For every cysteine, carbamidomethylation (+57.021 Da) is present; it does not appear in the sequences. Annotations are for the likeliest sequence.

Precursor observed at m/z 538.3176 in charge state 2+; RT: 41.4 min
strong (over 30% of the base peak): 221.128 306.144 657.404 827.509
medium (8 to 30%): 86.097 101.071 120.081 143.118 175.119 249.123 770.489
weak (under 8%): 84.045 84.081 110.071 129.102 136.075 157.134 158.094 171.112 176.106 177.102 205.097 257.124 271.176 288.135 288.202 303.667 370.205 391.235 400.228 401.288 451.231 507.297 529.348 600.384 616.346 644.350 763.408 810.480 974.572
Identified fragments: 84.045 immonium Q-NH3, 86.097 immonium L/I, 101.071 immonium Q, 120.081 immonium F, 143.118 int GI-CO, 158.094 y1-NH3+, 171.112 int GI, 175.119 y1+, 177.102 int FG-CO, 205.097 int FG, 221.128 a2+, 249.123 b2+, 257.124 int GAQ, 271.176 y2-NH3+, 288.135 b3-H2O+, 288.202 y2+, 306.144 b3+, 401.288 y3+, 529.348 y4+, 600.384 y5+, 657.404 y6+, 770.489 y7+, 810.480 y8-NH3+, 827.509 y8+, 974.572 y9+
Possible peptides:
* TFGIGAQILR: 99%
PTMs: none | Monoisotopic mass: 1074.6186 Da | Bond coverage: 9 of 9 | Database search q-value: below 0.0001 | Neutral mass: 1074.621 Da | Residues whose order the peaks leave open: none

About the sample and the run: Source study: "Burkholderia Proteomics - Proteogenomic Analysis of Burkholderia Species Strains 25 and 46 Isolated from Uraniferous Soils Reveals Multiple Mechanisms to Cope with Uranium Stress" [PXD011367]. The biological material was derived from Burkholderia sp. H5.7(2011). Experimental condition: strain: SRS-46; genome: SAMN08567954; material: cells; treatment: uranyl nitrate; dose: 1000 µM uranium; time: 1 day; medium: 4 M medium with 0.04% yeast extract. The peptides come from proteins digested with trypsin. Instrument used: Q Exactive.